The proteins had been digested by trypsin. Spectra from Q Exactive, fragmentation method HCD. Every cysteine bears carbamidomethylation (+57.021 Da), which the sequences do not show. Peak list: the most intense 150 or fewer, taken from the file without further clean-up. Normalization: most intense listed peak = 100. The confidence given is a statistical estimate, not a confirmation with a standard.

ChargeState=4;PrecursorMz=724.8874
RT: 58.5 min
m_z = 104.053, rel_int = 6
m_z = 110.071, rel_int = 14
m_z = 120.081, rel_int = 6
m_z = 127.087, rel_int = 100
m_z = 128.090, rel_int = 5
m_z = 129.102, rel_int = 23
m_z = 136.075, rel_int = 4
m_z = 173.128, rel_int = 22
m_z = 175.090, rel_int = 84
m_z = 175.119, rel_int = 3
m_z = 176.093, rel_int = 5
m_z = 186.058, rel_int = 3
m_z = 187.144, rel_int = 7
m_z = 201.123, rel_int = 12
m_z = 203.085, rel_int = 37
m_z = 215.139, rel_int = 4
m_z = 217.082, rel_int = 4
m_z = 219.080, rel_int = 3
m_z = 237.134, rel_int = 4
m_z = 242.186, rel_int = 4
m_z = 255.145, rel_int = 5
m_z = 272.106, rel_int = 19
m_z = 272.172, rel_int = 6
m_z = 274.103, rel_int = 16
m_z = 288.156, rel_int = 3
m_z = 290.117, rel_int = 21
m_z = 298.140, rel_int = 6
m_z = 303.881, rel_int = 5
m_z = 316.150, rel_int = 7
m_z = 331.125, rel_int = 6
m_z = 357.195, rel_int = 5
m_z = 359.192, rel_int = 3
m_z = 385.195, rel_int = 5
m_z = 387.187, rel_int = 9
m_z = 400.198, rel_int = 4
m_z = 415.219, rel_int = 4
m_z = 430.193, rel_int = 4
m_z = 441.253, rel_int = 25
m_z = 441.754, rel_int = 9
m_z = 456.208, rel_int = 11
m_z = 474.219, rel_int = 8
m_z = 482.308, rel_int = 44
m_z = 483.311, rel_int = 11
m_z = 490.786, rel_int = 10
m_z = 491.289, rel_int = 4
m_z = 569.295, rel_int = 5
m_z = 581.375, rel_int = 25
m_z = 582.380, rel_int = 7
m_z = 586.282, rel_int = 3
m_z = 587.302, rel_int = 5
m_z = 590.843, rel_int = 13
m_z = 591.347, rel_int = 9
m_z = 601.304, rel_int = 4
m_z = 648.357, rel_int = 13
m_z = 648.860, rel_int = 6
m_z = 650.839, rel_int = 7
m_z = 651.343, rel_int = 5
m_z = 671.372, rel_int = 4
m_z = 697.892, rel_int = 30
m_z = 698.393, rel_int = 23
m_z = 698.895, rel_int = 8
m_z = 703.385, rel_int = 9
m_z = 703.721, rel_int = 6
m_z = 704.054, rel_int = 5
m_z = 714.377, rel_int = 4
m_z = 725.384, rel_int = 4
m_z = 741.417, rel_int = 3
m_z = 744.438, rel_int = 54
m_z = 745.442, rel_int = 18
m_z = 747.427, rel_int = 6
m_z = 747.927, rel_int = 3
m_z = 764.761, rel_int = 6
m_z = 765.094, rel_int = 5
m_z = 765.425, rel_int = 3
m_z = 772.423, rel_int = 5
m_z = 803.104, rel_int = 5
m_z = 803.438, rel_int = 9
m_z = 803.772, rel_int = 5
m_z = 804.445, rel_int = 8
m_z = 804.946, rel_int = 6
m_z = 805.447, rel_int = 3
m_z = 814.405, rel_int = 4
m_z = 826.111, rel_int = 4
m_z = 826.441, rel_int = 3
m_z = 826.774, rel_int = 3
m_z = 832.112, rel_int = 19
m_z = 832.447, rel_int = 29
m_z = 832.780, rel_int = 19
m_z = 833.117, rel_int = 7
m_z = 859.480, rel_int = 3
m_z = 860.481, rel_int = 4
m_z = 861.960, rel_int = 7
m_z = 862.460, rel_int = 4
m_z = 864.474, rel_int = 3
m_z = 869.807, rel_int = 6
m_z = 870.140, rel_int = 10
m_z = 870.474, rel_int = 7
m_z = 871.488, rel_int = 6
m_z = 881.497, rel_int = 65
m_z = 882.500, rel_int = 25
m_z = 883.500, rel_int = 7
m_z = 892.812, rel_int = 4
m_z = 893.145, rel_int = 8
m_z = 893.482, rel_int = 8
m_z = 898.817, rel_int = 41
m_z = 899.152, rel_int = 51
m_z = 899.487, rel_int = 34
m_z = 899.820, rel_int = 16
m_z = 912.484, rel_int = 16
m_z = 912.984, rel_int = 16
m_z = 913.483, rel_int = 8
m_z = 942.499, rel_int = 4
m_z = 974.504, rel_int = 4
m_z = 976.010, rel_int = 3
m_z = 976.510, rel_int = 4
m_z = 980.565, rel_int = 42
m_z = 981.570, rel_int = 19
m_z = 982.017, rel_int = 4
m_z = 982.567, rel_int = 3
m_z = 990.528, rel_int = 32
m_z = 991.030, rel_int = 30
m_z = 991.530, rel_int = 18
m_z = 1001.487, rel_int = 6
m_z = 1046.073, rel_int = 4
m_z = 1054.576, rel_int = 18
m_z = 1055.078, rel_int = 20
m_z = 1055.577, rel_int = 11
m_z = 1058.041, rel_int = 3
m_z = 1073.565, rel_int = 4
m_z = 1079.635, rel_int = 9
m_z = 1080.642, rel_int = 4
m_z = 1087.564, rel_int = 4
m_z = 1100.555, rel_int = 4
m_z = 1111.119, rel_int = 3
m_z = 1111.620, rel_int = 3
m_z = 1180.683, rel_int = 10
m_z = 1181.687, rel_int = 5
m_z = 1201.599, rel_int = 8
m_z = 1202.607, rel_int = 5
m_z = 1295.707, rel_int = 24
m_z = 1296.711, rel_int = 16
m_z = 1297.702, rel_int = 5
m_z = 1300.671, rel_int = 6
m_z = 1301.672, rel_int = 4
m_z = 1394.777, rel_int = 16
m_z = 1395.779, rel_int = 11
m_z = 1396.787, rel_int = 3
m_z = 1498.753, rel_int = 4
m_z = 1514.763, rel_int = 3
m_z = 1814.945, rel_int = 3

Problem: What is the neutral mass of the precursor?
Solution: 2895.520 Da = 4 × (m/z − 1.00728).

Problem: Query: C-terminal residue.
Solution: Arginine (R)

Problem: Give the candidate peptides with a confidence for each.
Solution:
- AMSLSDALKGVTDNVVDTVVHYVPLPR [99%]

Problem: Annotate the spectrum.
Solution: M immonium at 104.053; H immonium at 110.071; Y immonium at 136.075; int SL-CO at 173.128; a2 at 175.090; y1 at 175.119; a2 isotope at 176.093; int SL at 201.123; b2 at 203.085; int TD at 217.082; int MS at 219.080; int VH at 237.134; int LK at 242.186; y2-NH3 at 255.145; b3-H2O at 272.106; y2 at 272.172; int SDA at 274.103; int SLS at 288.156; b3 at 290.117; int LSD-H2O at 298.140; int LSD at 316.150; int TDN at 331.125; int LSDA at 387.187; int VHY at 400.198; int VVDT at 415.219; int VTDN at 430.193; y7++ at 441.253; y7++ isotope at 441.754; y4 at 482.308; y4 isotope at 483.311; y8++ at 490.786; y8++ isotope at 491.289; y5 at 581.375; y5 isotope at 582.380; y10++ at 590.843; y10++ isotope at 591.347; y11++ at 648.357; y11++ isotope at 648.860; y12++ at 697.892; y12++ isotope at 698.393; y12++ 2nd isotope at 698.895; y19+++ at 703.385; y19+++ isotope at 703.721; y19+++ 2nd isotope at 704.054; y6 at 744.438; y6 isotope at 745.442; y13++ at 747.427; y13++ isotope at 747.927; y21+++ at 764.761; y21+++ isotope at 765.094; y21+++ 2nd isotope at 765.425; y22+++ at 803.104; y22+++ isotope at 803.438; y22+++ 2nd isotope at 803.772; y23+++ at 832.112; y23+++ isotope at 832.447; y23+++ 2nd isotope at 832.780; y23+++ 3rd isotope at 833.117; y15++ at 861.960; y15++ isotope at 862.460; y7-NH3 at 864.474; y24+++ at 869.807; y24+++ isotope at 870.140; y24+++ 2nd isotope at 870.474; y7 at 881.497; y7 isotope at 882.500; y7 2nd isotope at 883.500; y25+++ at 898.817; y25+++ isotope at 899.152; y25+++ 2nd isotope at 899.487; y25+++ 3rd isotope at 899.820; y16++ at 912.484; y16++ isotope at 912.984; y16++ 2nd isotope at 913.483; y26+++ at 942.499; b10 at 974.504; y8 at 980.565; y8 isotope at 981.570; y18-NH3++ at 982.017; y8 2nd isotope at 982.567; y18++ at 990.528; y18++ isotope at 991.030; y18++ 2nd isotope at 991.530; y19++ at 1054.576; y19++ isotope at 1055.078; y19++ 2nd isotope at 1055.577; b11 at 1073.565; y9 at 1079.635; y9 isotope at 1080.642; y20++ at 1111.119; y20++ isotope at 1111.620; y10 at 1180.683; y10 isotope at 1181.687; y11 at 1295.707; y11 isotope at 1296.711; y12 at 1394.777; y12 isotope at 1395.779; y12 2nd isotope at 1396.787

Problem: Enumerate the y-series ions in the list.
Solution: y1, y2, y4, y5, y6, y7, y8, y9, y10, y11, y12, y13, y15, y16, y18, y19, y20, y21, y22, y23, y24, y25 and y26.